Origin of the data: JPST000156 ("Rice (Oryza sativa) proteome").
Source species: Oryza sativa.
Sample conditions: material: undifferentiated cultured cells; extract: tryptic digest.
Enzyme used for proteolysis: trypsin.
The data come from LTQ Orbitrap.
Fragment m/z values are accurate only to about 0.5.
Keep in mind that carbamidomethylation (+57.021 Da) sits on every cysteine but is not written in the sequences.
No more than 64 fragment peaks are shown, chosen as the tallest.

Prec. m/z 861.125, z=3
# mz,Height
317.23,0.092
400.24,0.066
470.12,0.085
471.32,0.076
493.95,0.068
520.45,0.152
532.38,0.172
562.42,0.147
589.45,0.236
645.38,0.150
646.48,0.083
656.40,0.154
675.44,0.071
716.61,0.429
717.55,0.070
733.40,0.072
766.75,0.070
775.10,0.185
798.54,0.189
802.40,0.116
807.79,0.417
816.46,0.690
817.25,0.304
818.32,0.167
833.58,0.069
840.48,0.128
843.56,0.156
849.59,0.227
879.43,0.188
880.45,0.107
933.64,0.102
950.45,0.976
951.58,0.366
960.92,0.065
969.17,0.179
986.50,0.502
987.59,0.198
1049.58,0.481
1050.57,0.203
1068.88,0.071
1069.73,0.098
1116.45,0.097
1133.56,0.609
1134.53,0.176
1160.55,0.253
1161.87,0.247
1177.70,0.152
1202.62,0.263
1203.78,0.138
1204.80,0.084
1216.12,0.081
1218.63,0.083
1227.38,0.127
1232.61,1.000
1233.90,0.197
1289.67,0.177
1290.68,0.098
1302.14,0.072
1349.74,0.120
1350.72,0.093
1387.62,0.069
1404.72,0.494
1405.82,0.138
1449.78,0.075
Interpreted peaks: y3 +GLK at 317.23, y5 +SQ at 532.38, y6 +L at 645.38, y7 +A at 716.61, y8 +Y at 879.43, y9 +A at 950.45, y10 +V at 1049.58, y11 +K at 1177.70, y11^2 at 589.45, y13 +GD at 1349.74, y13^2 at 675.44, y15^2 +FV at 798.54, b6 at 656.40, b9 +SNE at 986.50, b9^2 at 493.95, b10 +F at 1133.56, b11 +V at 1232.61, b12 +G at 1289.67, b13 +D at 1404.72, b14^2 +K at 766.75, b15^2 +V at 816.46, b17^2 +AY at 933.64, b18^2 +A at 969.17, b20^2 +LS at 1068.88, b22^2 +QG at 1161.87, b23^2 +L at 1218.63, b8-NH3 at 840.48, b10-NH3 at 1116.45, b13-NH3 at 1387.62, y6+i at 646.48, y7+i at 717.55, y8+i at 880.45, y9+i at 951.58, b9+i at 987.59, y10+i at 1050.57, b10+i at 1134.53, b12+i at 1290.68, y13+i at 1350.72, b13+i at 1405.82
First choice: RSLLGESNEFVGDKVAYALSQGLK
Confidence in the match: confident
Modifications: none
Theoretical neutral mass: 2580.3548 Da
Explained intensity: 72%
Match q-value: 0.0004
Observed mass: 2580.353 Da
Order not fixed by the main ion series: R1-E6, S7-E9